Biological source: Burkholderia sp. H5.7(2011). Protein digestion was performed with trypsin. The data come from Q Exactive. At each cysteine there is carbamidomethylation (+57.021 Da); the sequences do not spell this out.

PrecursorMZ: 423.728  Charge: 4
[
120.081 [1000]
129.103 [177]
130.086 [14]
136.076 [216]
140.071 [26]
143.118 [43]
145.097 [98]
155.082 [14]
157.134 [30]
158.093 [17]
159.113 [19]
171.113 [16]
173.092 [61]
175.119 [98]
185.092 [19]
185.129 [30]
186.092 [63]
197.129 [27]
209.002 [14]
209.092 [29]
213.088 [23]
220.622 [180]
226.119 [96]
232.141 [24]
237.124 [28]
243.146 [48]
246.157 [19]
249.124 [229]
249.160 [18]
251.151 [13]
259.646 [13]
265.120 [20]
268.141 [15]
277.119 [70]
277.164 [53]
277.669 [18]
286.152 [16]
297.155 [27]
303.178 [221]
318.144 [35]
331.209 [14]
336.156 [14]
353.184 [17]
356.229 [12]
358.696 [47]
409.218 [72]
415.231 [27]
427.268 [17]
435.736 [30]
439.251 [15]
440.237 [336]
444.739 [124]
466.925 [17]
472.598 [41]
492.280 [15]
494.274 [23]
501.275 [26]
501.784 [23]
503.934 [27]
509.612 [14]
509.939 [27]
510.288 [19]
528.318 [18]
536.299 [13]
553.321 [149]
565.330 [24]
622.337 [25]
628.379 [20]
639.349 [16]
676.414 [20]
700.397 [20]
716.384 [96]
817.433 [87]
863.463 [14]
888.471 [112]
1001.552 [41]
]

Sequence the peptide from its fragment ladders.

Precursor (4+) at m/z 423.728: neutral mass 1690.883 Da.

Reading the y ions from the C-terminus, with water plus a proton (19.018) as the start:
y1 175.119: +156.101 = R
y2 246.157: +71.038 = A
y3 303.178: +57.021 = G
y4 440.237: +137.059 = H
y5 553.321: +113.084 = L/I
y6 716.384: +163.063 = Y
y7 817.433: +101.049 = T
y8 888.471: +71.038 = A
y9 1001.552: +113.081 = L/I
The whole peptide (MH+) lies 690.34 above the last y ion, matching a gap of unknown composition

Together the steps give [gap 690.34]LATYLHGAR, with each open stretch written as its mass. L = Leu or Ile.

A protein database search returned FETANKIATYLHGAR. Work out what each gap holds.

Gap 690.34 -> FETANK (690.334)
Peptide mass: 1690.879 Da (calculated).

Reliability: confident, 99%
Interpreted peaks: 175.119 [y1], 246.157 [y2], 303.178 [y3], 440.237 [y4], 220.622 [y4++], 553.321 [y5], 277.164 [y5++], 716.384 [y6], 358.696 [y6++], 817.433 [y7], 409.218 [y7++], 888.471 [y8], 444.739 [y8++], 1001.552 [y9], 501.275 [y9++], 565.330 [y10++], 415.231 [y11+++], 472.598 [y13+++], 277.119 [b2], 158.093 [y1-NH3], 286.152 [y3-NH3], 536.299 [y5-NH3], 435.736 [y8-H2O++], 492.280 [y9-H2O++], 249.124 [a2], 145.097 [int(TA-CO)], 155.082 [int(TA-H2O)], 157.134 [int(IA-CO)], 173.092 [int(TA)], 185.129 [int(IA)], 237.124 [int(TY-CO)], 243.146 [int(NK)], 251.151 [int(LH)], 265.120 [int(TY)], 318.144 [int(ATY-H2O)], 336.156 [int(ATY)], 356.229 [int(NKI)], 427.268 [int(ANKI)], 120.081 [Imm-F], 136.076 [Imm-Y]